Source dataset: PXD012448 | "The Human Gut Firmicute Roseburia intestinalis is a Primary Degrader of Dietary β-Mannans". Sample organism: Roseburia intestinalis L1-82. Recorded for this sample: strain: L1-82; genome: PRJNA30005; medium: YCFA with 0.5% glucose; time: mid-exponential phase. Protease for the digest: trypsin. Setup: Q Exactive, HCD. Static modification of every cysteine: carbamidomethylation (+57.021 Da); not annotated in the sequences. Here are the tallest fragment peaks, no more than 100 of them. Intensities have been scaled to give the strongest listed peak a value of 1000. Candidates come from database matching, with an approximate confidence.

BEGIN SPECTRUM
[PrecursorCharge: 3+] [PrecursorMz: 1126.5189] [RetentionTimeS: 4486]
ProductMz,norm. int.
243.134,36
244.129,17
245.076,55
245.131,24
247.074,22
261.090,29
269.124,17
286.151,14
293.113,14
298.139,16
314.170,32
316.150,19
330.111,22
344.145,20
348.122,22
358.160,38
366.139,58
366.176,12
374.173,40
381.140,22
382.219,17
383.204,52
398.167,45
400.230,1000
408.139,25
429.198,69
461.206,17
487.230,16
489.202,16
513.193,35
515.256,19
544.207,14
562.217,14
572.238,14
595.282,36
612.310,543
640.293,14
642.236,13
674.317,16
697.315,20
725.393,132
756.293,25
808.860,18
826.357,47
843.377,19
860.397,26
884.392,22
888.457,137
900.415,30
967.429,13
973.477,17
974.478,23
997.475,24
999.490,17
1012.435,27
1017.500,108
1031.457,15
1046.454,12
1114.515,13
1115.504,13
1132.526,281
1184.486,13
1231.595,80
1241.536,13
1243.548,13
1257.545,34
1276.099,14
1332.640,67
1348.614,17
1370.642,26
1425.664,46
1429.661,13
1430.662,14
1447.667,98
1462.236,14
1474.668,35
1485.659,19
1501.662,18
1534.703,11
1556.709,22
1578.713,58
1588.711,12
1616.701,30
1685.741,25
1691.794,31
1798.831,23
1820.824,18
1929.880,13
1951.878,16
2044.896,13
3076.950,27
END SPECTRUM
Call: ALEDPNGEWGDKIMELMDTVDEYIPDPQR picked at isotope +1
Estimated confidence: 99%
Formula: C146H222N36O52S2
Share of listed intensity explained: 85%
Bond coverage: 21 of 28
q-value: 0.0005
Protein: Elongation factor Tu (tuf, C7GG86)
Position in protein: 177-205
Protein's organism: Roseburia intestinalis
Observed mass: 3376.535 Da (M+1 peak)
Order not shown by the fragments: A1-E3, P5-N6, G10-D11, K12-I13, P27-R29
Interpreted peaks: 400.230 y3; 612.310 y5; 1132.526 y9; 888.457 y7; 725.393 y6; 1017.500 y8; 1447.667 y12; 1231.595 y10; 429.198 b4; 1332.640 y11; 1578.713 y13; 245.076 internal-ED; 383.204 y3-NH3; 826.357 b8; 1425.664 b13; 398.167 internal-PNGE; 374.173 internal-IME; 358.160 internal-LED; 243.134 internal-LE; 595.282 y5-NH3; 1474.668 y25^2; 314.170 b3; 1691.794 y14; 261.090 internal-ME; 1012.435 b9; 1685.741 b15; 408.139 internal-DEY; 245.131 internal-IM; 1798.831 b16; 348.122 internal-MDT; 247.074 internal-MD; 1556.709 b14; 330.111 internal-MDT-H2O; 697.315 b7; 344.145 internal-VDE; 843.377 b15^2; 316.150 internal-DTV; 515.256 y4; 1820.824 y15; 269.124 internal-PNG; 461.206 internal-LMDT; 999.490 y8-H2O; 382.219 y3-H2O; 244.129 internal-DK; 1951.878 y16; 298.139 internal-DTV-H2O; 489.202 internal-ELMD; 487.230 internal-WGDK; 1430.662 y12-H2O iso1; 293.113 internal-EY; 640.293 b6; 286.151 y2-NH3; 1276.099 y21^2; 1115.504 y9-NH3; 1929.880 b17; 967.429 y16-H2O^2; 1184.486 b11; 1114.515 y9-H2O; 1429.661 y12-H2O; 2044.896 b18